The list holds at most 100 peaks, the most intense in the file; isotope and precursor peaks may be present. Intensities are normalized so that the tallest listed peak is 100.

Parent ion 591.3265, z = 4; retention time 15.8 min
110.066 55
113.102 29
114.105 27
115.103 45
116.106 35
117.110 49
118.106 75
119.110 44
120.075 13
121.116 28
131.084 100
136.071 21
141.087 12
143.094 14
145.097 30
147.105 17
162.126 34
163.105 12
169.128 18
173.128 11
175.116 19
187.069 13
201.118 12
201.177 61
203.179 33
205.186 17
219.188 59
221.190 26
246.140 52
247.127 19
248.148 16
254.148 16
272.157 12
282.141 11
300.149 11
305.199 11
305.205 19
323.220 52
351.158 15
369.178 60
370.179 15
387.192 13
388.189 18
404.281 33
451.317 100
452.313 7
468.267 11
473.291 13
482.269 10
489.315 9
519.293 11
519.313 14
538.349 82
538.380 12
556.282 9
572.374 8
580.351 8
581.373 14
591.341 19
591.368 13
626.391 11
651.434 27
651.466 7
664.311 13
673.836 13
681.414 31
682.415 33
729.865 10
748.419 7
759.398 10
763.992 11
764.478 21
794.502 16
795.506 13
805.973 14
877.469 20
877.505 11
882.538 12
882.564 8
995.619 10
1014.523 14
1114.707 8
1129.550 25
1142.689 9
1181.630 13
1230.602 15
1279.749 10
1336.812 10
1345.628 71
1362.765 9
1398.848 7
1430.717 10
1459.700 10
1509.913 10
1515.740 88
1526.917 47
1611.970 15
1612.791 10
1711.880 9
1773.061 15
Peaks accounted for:
- y1, 451.317
- y2, 538.349
- y3, 651.434
- b1, 404.281
- b2, 519.313
- b5, 748.419
- b6, 877.469
- b7, 1014.523
- b8, 1129.550
- b9, 1230.602
- b10, 1345.628
- b11++, 729.865
- b12, 1515.740
- b13, 1612.791
- b14, 1711.880
- y8-H2O, 1114.707
- b8-H2O++, 556.282
- b10-H2O++, 664.311
- TDLG internal, 387.192
- reporter ion, 113.102
- reporter ion, 114.105
- reporter ion, 115.103
- reporter ion, 116.106
- reporter ion, 117.110
- reporter ion, 118.106
- reporter ion, 119.110
- reporter ion, 121.116
Top hit: [iTRAQ8plex]-VN[Deamidated]AGTEHDTDLGPVISK[iTRAQ8plex]
Match probability: 99%
Competing matches: none found
Modifications: an iTRAQ 8-plex tag on the N-terminus, deamidation on N2 and an iTRAQ 8-plex tag on K17
Elemental formula: C88[13C]14H168N26[15N]2O35
Precursor mass error: +5.6 ppm
Matched intensity: 39%
Bond coverage: 14 of 16
Order not fixed by the main ion series: A3-T5

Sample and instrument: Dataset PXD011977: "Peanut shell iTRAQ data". Organism of origin: Arachis hypogaea. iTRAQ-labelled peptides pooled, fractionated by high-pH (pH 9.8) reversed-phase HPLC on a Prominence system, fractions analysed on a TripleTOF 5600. Sample details: run type: fraction series; material: shell; extract: high-pH reversed-phase peptide fraction; itraq channels: mixed treatment conditions. Cleavage enzyme: trypsin. Data acquired on TripleTOF 5600.